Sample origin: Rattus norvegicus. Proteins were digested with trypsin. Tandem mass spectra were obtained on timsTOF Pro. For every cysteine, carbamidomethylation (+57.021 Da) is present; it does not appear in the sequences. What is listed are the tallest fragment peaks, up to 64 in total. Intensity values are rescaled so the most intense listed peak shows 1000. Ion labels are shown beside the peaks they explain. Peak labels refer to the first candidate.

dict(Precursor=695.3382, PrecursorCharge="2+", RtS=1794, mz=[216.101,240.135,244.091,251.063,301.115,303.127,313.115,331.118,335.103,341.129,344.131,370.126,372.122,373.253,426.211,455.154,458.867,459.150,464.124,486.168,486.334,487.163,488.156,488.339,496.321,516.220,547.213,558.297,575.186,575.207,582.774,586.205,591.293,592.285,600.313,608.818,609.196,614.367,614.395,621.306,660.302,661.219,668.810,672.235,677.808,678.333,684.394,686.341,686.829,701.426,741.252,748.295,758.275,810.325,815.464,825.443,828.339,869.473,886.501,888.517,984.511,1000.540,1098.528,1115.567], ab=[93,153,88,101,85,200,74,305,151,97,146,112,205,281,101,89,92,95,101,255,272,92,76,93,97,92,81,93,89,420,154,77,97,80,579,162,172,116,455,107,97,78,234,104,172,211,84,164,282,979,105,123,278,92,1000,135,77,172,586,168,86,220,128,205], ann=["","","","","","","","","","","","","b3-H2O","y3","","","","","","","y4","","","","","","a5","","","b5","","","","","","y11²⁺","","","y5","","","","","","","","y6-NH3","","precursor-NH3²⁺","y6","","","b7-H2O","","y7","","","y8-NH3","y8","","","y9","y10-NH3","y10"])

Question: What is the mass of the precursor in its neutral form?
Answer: Computed: 1388.662 Da. Method: (m/z − 1.00728) × 2.

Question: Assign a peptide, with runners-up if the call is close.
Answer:
1. [Acetyl]-MTDNANSQLVVR (near certain)

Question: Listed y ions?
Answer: y3, y4, y5, y6, y7, y8, y9, y10 and y11.